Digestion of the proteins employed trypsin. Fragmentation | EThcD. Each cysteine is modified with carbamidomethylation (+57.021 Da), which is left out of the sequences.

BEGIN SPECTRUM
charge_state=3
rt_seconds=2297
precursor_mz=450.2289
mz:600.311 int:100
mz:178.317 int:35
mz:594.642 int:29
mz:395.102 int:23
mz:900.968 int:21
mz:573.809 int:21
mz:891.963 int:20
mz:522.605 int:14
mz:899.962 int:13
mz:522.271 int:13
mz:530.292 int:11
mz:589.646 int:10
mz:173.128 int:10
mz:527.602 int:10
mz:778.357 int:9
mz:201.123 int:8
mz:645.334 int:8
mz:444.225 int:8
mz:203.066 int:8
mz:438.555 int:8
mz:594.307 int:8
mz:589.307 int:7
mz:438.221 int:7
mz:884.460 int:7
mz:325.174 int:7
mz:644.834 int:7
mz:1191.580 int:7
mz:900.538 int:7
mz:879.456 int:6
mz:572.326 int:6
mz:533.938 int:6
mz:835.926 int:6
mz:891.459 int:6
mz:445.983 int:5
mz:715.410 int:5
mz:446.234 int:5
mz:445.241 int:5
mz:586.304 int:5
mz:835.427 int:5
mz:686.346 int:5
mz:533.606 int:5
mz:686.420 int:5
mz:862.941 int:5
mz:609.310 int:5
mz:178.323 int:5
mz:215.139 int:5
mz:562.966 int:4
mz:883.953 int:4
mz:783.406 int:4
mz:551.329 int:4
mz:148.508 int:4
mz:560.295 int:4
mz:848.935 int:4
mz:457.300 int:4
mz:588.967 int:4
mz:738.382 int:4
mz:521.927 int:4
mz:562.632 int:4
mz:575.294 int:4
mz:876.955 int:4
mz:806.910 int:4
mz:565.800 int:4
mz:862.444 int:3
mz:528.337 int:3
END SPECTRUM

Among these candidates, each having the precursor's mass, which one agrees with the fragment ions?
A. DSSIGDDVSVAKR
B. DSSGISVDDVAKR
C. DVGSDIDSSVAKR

B (DSSGISVDDVAKR). b, y, c and z ion matches: 8 for A, 10 for B and 3 for C.

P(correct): 99%
Fragment matches: 203.066 b_2+; 444.225 p-H2O+++; 445.241 y_8++; 457.300 z_4+; 530.292 y_10++; 565.800 z_11++; 572.326 z_5+; 573.809 y_11++; 609.310 z_12++; 686.346 y_6-NH3+; 778.357 c_8+; 1191.580 c_12+